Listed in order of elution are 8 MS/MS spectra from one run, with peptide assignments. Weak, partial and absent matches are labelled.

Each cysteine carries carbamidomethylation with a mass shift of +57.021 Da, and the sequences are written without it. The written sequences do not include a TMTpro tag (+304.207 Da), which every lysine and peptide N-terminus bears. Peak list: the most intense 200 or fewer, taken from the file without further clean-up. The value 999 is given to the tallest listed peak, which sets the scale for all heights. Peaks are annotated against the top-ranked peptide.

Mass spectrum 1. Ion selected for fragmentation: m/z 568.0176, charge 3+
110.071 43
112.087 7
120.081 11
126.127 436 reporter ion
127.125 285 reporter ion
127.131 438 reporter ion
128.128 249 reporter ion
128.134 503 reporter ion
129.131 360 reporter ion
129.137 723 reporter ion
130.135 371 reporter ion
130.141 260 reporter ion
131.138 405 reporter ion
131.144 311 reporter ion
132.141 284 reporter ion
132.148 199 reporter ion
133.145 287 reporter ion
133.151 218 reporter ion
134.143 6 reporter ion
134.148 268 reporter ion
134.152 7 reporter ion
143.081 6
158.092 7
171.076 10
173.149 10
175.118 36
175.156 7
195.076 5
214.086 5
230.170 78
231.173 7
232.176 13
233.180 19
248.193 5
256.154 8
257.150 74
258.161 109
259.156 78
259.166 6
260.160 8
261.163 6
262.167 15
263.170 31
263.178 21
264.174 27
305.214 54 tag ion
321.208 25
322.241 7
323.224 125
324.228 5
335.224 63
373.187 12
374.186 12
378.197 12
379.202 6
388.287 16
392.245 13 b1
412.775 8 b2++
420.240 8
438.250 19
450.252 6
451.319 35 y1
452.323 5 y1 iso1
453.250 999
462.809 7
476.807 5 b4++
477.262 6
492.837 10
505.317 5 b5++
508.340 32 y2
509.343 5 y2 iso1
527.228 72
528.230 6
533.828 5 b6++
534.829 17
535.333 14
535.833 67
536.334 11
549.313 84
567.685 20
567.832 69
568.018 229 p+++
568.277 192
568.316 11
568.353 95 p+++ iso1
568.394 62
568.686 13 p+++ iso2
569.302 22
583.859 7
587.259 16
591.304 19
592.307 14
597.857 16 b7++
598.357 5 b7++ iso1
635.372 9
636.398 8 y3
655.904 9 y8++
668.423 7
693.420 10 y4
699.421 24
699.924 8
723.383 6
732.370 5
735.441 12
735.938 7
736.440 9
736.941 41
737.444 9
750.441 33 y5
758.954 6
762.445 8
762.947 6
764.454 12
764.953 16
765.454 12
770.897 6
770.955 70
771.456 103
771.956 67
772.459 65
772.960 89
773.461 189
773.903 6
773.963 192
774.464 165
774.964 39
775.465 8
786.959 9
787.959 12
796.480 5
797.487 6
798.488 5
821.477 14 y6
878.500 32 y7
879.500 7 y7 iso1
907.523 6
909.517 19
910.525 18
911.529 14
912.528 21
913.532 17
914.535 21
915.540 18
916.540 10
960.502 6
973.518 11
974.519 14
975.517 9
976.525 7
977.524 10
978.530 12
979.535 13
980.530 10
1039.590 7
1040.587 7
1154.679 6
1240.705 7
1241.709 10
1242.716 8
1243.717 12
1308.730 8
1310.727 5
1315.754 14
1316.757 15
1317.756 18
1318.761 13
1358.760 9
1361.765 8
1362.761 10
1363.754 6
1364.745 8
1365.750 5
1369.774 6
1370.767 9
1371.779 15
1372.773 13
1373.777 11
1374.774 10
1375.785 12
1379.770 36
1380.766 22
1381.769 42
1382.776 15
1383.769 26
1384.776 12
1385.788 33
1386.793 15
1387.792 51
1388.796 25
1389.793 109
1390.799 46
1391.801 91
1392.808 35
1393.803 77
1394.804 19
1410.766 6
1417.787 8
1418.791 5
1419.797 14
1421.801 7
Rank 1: SKGAGGQGK - 0.90
Mods: only the fixed ones | Elemental formula: C55[13C]21H131N15[15N]6O21 | Bond coverage: 8 of 8

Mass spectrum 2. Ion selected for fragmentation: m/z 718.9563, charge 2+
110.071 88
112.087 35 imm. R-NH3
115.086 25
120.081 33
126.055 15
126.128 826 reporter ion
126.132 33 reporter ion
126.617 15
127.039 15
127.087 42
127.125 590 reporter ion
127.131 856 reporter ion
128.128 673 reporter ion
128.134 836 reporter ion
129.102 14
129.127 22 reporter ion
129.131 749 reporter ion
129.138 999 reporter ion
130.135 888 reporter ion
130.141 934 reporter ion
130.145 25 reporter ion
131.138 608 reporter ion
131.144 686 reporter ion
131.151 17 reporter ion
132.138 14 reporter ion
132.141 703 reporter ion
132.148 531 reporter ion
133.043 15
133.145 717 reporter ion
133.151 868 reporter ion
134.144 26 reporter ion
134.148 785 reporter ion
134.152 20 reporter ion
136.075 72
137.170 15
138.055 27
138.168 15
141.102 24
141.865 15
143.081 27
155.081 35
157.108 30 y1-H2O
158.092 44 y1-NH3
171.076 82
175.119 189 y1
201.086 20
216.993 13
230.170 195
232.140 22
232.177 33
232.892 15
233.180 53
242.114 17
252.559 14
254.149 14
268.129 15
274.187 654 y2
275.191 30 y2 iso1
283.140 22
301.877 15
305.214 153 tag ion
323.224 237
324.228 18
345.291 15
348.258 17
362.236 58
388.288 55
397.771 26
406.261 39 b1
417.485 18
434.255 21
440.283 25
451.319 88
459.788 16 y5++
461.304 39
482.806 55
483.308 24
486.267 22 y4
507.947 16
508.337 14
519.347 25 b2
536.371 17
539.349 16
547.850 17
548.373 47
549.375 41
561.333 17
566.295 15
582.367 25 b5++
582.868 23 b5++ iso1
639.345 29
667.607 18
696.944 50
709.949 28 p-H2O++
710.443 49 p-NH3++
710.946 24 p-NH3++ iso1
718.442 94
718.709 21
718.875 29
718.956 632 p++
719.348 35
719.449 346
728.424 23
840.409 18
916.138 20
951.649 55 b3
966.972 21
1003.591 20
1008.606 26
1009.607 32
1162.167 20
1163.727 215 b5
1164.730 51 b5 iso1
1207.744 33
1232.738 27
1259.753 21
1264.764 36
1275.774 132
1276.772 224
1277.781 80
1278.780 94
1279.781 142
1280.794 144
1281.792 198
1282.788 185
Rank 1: TIKPDVR - 0.80; anything else - 0.20

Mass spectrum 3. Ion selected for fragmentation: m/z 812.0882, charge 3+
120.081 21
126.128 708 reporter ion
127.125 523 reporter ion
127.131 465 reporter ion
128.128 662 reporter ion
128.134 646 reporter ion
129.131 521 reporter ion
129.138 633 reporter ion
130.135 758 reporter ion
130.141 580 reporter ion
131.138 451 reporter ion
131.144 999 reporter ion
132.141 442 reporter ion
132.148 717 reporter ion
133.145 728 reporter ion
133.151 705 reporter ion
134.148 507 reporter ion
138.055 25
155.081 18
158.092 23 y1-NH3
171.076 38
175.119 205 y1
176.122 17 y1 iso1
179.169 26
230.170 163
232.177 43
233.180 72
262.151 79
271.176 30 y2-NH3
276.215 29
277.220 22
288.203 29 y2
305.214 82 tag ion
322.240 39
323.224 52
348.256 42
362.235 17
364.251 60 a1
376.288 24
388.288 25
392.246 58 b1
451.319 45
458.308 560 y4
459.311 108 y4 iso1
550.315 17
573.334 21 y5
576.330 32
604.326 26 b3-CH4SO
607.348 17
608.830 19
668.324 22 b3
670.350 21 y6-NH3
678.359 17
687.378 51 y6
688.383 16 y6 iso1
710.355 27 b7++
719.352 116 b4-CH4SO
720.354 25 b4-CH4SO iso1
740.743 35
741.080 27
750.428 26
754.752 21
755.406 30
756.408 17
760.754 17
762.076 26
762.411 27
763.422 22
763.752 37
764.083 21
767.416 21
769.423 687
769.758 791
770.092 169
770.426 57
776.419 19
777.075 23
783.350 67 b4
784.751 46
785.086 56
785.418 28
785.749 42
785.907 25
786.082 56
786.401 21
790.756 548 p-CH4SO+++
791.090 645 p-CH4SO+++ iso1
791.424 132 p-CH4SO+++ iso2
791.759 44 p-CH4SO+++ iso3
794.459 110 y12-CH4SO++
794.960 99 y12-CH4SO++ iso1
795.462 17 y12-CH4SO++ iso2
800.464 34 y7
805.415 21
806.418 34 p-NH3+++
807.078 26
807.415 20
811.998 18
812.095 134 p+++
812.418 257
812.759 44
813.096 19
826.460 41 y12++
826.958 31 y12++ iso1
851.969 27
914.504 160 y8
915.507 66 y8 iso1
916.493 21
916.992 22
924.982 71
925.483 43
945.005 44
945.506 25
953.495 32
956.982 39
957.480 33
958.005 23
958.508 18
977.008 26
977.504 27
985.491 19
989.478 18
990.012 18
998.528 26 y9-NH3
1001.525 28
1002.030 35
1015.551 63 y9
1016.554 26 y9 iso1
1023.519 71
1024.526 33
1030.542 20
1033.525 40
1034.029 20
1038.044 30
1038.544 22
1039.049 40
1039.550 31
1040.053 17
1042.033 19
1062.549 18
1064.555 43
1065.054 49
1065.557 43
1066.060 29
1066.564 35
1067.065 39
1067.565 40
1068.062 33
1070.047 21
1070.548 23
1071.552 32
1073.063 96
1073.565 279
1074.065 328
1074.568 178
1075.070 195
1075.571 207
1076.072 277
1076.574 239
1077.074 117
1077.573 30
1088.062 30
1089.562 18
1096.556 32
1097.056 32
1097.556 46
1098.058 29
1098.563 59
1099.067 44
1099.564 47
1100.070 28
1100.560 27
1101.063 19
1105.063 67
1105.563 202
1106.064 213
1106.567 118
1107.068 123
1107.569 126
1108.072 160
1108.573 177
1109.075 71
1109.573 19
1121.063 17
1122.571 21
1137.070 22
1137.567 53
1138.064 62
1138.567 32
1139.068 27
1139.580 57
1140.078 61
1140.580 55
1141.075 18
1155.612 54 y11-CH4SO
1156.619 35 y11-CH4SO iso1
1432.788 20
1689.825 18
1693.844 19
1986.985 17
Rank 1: SM[+15.9949]EDKGM[+15.9949]TNINDGLLR - 0.99
Mods: oxidation on M2 and oxidation on M7 | Elemental formula: C88[13C]14H174N24[15N]4O35S2 | Bond coverage: 11 of 15

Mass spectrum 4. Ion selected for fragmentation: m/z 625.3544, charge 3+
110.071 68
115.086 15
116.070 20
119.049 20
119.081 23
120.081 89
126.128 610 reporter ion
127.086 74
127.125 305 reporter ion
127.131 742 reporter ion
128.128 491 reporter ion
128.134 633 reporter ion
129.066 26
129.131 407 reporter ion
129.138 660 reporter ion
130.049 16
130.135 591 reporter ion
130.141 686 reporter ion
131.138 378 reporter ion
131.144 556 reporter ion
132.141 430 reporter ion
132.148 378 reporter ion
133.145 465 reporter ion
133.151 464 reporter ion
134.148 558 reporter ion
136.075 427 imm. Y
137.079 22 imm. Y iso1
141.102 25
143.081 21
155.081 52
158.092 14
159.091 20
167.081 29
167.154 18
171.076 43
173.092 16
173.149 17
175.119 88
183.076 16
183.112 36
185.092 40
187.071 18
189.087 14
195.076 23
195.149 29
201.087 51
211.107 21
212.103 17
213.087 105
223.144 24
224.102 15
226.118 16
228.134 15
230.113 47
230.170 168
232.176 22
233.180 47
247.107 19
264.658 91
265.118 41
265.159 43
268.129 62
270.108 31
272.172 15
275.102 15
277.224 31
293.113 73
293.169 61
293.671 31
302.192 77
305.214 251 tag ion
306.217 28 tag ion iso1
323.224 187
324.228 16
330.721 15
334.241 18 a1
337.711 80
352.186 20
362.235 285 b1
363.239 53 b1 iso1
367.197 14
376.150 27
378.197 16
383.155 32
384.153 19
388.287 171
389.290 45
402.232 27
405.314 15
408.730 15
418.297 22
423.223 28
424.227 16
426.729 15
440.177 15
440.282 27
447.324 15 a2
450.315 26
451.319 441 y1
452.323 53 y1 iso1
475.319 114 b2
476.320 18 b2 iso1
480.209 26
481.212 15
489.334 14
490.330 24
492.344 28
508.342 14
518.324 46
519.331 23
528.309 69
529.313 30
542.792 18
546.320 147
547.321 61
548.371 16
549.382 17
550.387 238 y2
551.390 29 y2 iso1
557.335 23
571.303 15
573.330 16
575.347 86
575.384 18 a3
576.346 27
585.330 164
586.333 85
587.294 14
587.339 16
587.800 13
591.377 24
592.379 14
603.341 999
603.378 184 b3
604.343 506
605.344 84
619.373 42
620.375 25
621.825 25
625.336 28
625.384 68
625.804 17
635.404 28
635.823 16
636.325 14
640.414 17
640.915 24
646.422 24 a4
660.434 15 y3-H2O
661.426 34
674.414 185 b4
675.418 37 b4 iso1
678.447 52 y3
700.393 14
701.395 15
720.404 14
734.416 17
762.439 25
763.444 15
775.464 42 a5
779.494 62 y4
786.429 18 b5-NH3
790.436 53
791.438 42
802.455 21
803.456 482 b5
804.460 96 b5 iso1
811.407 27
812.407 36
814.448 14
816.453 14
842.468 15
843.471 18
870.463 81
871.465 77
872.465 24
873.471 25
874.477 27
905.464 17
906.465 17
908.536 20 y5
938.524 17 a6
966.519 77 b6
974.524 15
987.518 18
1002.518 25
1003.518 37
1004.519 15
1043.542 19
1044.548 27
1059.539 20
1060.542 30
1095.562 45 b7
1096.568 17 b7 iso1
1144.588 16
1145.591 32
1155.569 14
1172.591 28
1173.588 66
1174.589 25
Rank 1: GLQAEYETQVK - 0.99
Mods: only the fixed ones | Elemental formula: C71[13C]14H138N16[15N]4O26 | Bond coverage: 10 of 10

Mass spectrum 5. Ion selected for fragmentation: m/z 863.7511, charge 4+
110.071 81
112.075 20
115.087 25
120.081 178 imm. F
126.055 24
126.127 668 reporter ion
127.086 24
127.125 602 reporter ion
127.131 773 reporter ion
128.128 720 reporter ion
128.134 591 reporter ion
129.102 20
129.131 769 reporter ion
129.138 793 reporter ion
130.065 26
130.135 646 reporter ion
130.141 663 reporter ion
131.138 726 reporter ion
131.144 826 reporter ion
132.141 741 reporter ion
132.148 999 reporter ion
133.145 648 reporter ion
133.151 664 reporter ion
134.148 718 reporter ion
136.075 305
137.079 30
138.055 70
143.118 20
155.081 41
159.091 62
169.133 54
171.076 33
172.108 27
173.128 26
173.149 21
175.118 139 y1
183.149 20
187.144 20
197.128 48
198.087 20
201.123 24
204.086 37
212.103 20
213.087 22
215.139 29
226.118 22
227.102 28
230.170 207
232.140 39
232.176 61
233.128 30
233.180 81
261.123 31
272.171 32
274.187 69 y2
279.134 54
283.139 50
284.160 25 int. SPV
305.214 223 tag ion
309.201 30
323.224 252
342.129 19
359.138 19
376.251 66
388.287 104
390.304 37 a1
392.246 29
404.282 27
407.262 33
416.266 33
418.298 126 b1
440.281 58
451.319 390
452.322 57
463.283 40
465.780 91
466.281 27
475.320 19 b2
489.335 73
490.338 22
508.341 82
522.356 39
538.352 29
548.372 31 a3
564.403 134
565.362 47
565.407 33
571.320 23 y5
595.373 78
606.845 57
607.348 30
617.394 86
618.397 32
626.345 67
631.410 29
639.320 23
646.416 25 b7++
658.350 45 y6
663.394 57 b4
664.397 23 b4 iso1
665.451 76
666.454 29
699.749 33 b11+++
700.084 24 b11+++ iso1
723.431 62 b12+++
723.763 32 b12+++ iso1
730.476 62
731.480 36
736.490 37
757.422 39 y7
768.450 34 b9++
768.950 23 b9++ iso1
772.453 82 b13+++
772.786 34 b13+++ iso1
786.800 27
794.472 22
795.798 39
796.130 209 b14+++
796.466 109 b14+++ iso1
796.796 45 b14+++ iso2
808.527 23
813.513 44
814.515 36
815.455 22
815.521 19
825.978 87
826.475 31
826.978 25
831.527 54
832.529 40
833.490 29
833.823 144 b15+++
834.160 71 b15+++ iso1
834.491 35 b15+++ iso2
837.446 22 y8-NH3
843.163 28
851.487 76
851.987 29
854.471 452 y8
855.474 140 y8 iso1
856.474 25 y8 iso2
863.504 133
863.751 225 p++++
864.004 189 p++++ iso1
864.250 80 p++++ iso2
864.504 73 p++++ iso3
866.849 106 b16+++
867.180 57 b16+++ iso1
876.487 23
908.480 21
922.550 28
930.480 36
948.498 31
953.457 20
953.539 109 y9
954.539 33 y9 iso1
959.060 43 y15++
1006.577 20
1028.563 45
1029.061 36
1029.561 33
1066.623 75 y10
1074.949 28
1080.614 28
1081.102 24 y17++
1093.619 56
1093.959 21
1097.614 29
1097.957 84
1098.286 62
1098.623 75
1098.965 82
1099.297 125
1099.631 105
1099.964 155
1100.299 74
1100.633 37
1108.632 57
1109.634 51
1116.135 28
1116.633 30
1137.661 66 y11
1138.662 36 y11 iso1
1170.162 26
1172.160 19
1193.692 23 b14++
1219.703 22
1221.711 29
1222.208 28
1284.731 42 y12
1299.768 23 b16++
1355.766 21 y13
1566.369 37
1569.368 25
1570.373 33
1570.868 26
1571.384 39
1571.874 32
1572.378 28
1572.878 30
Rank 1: IGTSPVKEDKEAFAIVPVSPAEVR - 0.99
Mods: only the fixed ones | Elemental formula: C138[13C]21H262N32[15N]6O45 | Bond coverage: 16 of 23

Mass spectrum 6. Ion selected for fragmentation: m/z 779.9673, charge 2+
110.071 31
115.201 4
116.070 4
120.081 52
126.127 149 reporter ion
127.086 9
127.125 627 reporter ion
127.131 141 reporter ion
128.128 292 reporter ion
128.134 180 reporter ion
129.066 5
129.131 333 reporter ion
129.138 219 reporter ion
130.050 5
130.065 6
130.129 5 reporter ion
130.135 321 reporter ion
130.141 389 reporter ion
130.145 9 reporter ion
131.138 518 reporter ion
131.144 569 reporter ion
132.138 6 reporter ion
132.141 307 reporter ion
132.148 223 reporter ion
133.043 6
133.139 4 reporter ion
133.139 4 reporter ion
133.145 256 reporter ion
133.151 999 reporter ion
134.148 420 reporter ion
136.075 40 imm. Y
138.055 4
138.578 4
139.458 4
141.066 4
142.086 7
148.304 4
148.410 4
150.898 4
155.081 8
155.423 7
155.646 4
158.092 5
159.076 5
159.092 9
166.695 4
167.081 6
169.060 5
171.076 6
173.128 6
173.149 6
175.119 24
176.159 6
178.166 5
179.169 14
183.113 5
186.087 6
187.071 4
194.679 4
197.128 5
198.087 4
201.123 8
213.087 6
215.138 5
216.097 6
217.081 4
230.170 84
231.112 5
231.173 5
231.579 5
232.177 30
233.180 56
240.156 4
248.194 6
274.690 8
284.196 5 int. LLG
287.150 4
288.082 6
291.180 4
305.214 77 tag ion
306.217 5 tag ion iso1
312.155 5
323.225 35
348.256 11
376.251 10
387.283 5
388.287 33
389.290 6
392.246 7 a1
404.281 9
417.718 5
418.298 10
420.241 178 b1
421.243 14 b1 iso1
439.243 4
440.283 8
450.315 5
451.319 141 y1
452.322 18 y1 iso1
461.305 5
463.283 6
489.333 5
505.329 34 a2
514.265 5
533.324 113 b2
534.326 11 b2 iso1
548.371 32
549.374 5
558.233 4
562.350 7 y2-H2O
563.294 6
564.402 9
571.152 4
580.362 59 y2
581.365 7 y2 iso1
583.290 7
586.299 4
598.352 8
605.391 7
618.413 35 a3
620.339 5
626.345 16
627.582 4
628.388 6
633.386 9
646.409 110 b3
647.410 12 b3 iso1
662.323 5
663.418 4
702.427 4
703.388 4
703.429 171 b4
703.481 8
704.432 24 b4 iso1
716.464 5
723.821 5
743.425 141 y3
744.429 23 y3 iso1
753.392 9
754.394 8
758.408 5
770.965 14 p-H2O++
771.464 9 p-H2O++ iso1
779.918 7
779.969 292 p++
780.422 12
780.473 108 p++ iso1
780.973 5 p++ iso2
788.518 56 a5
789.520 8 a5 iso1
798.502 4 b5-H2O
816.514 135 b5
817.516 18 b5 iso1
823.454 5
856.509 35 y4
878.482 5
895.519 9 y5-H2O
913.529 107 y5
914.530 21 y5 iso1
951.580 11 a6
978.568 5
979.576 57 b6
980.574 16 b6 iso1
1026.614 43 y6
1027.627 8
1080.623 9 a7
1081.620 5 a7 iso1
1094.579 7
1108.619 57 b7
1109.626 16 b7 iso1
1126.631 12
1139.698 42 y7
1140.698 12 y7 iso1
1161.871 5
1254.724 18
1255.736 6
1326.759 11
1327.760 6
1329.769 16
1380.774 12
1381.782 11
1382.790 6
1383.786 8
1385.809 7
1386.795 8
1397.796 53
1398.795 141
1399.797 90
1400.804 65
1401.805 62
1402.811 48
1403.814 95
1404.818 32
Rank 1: DLLGIYEK - 0.99
Mods: only the fixed ones | Elemental formula: C60[13C]14H121N11[15N]4O20 | Bond coverage: 7 of 7

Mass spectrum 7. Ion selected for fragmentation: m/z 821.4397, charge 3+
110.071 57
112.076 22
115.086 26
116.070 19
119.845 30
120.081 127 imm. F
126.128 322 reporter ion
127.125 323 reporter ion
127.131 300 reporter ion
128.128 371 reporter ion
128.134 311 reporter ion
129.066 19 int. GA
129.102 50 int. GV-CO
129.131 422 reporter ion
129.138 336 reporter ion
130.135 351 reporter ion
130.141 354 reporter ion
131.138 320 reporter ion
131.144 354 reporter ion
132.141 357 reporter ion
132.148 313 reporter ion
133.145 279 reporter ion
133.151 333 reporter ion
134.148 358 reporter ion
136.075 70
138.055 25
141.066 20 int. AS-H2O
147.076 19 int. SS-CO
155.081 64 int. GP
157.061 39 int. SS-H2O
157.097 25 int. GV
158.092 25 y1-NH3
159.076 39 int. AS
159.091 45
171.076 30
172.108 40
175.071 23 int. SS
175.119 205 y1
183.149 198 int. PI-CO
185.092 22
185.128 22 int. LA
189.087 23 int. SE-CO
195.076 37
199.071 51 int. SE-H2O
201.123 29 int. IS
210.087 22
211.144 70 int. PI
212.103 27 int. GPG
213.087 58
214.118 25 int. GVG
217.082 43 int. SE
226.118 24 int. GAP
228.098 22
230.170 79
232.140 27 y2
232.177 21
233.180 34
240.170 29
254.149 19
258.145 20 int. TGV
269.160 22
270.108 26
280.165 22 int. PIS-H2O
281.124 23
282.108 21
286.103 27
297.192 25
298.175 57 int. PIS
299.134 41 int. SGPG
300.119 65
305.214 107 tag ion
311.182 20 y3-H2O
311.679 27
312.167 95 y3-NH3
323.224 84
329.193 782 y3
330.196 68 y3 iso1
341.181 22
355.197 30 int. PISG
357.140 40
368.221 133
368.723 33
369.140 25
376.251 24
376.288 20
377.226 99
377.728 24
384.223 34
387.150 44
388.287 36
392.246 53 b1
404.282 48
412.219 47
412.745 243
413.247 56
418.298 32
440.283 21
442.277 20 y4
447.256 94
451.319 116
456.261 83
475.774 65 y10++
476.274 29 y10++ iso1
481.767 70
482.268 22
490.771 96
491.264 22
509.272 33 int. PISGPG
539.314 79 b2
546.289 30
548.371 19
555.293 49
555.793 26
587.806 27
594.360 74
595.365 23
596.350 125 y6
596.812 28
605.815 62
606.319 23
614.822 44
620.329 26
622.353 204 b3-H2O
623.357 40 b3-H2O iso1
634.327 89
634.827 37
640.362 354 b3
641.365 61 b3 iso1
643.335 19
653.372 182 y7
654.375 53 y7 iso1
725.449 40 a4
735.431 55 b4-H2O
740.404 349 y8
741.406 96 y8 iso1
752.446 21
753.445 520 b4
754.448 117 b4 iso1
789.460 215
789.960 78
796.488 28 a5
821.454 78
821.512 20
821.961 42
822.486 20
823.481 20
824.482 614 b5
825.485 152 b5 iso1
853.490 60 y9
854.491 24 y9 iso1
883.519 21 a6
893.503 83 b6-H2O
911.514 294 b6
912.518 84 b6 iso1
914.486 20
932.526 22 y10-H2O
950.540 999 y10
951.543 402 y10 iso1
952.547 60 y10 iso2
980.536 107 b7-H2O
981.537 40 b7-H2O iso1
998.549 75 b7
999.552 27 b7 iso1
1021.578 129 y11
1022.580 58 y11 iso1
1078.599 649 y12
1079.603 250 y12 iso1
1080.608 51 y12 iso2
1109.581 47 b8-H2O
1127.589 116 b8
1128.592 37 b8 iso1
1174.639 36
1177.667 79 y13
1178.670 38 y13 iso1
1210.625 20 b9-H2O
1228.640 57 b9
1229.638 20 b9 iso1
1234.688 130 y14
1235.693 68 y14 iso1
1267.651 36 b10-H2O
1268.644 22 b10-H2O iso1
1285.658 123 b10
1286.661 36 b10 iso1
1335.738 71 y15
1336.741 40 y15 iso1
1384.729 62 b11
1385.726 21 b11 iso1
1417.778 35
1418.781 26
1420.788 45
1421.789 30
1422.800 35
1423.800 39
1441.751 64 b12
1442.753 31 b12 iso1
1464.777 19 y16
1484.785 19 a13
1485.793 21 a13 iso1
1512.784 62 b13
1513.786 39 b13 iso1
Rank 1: SFTLASSETGVGAPISGPGIPGR - 0.99
Mods: only the fixed ones | Elemental formula: C102[13C]7H177N27[15N]2O35 | Bond coverage: 21 of 22

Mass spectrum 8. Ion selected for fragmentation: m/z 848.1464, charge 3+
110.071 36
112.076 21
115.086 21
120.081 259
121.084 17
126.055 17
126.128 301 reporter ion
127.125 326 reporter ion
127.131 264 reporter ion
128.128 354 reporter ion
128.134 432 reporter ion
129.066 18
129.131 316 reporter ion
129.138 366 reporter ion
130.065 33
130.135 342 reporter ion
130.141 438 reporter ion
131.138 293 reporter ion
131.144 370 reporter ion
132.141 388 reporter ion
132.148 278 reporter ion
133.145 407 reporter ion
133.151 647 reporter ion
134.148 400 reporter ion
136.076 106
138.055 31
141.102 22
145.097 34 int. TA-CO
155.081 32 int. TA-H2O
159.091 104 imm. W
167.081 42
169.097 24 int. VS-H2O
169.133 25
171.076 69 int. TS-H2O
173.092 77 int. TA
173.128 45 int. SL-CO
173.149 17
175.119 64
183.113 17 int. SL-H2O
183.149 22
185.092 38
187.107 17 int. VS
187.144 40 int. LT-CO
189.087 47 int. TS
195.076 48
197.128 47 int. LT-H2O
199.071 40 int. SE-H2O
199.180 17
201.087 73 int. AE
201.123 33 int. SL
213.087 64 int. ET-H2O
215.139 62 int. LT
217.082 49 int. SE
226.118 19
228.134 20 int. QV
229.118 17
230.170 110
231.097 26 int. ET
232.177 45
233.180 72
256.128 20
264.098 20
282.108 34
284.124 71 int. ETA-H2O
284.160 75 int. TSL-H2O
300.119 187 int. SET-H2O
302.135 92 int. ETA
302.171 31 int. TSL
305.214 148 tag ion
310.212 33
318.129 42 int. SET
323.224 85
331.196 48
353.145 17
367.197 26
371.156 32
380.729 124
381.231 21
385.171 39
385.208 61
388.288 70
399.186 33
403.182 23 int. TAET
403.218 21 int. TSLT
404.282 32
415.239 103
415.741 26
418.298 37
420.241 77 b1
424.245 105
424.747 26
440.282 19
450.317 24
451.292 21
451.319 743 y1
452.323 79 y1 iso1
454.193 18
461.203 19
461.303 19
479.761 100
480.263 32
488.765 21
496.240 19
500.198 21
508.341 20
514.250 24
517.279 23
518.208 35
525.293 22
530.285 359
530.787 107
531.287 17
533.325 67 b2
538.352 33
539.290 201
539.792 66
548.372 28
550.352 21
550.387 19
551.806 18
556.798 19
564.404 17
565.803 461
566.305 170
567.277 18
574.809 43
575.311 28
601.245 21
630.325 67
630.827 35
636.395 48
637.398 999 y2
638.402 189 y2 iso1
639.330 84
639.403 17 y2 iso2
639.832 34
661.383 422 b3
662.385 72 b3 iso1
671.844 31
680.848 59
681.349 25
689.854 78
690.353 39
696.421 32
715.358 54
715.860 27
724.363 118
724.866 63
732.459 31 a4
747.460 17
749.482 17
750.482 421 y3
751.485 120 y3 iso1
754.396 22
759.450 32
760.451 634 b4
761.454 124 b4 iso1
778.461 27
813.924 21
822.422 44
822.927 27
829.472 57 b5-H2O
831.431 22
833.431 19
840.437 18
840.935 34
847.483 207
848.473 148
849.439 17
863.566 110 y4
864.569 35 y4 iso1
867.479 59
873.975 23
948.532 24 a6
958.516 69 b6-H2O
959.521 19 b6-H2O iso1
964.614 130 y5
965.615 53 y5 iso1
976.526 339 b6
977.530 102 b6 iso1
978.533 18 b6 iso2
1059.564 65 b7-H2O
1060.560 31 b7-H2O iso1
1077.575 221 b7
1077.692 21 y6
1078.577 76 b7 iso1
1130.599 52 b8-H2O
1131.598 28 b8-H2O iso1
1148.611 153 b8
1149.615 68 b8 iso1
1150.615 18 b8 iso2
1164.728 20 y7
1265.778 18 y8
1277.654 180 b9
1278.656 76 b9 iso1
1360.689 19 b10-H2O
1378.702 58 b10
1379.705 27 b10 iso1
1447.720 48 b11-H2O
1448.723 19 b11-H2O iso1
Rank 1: DLQVSETAETSLTLLWK - 0.99
Mods: only the fixed ones | Elemental formula: C102[13C]14H190N22[15N]4O36 | Bond coverage: 15 of 16

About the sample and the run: The material is from Homo sapiens. The sample was digested using trypsin. Run on Orbitrap Exploris 480, fragmented with HCD.